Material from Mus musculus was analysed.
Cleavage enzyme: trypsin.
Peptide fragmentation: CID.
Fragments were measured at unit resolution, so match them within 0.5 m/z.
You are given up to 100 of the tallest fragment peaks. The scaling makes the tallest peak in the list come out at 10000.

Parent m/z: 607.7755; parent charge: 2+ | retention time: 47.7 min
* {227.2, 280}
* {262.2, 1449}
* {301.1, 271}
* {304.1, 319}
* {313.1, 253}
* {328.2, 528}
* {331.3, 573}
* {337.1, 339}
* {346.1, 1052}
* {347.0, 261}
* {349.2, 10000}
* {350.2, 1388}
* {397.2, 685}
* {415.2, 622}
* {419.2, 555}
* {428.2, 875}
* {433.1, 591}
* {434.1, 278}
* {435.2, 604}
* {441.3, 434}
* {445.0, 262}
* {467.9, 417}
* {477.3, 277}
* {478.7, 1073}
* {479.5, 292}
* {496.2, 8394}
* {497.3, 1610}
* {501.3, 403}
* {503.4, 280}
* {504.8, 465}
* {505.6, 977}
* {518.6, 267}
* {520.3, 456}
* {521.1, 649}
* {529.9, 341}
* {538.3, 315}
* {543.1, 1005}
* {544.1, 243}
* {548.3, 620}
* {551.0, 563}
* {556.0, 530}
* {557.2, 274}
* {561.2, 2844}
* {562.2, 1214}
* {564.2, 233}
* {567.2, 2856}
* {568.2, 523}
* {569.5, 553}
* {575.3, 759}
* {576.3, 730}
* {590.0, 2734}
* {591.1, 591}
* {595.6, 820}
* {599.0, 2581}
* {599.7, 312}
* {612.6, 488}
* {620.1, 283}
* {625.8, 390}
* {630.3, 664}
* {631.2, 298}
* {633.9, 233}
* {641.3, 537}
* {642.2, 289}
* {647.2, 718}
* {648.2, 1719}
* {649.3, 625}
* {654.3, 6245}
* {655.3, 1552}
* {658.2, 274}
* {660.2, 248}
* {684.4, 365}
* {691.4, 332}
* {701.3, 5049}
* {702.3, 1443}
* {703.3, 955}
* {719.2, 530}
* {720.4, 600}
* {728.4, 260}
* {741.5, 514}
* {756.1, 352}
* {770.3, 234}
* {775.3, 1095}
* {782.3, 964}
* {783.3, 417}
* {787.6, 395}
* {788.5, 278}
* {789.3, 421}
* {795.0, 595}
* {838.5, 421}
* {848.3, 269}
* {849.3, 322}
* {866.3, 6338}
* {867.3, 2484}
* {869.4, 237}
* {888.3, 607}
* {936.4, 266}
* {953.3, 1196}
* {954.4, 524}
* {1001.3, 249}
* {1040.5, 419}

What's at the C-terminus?
Residue: arginine (R).

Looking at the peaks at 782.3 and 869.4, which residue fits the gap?
The difference is 87.1, which corresponds to serine (S), residue mass 87.0.

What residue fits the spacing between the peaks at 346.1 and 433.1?
Taking the difference yields 87.0, in agreement with serine (S), residue mass 87.0.

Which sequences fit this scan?
* [-17.0265]-QFSSQSAFSSR: 0.99

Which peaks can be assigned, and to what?
262.2,y2
346.1,b3
349.2,y3
350.2,y3 M+1
415.2,b4-H2O
433.1,b4
478.7,y9 2+
496.2,y4
497.3,y4 M+1
543.1,b5-H2O
561.2,b5
562.2,b5 M+1
567.2,y5
568.2,y5 M+1
599.0,prec-H2O 2+
648.2,b6
649.3,b6 M+1
654.3,y6
655.3,y6 M+1
701.3,b7-H2O
719.2,b7
782.3,y7
783.3,y7 M+1
848.3,b8-H2O
849.3,b8-NH3
866.3,b8
867.3,b8 M+1
869.4,y8
936.4,b9-NH3
953.3,b9
954.4,b9 M+1
1040.5,b10

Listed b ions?
b3, b4, b5, b6, b7, b8, b9 and b10.

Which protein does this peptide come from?
Keratin, type II cytoskeletal 1b (Krt77, Q6IFZ6), residues 4 to 14.

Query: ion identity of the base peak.
m/z: 349.2 | Ion: y3 | Description: the last 3 residues (SSR), charge 1+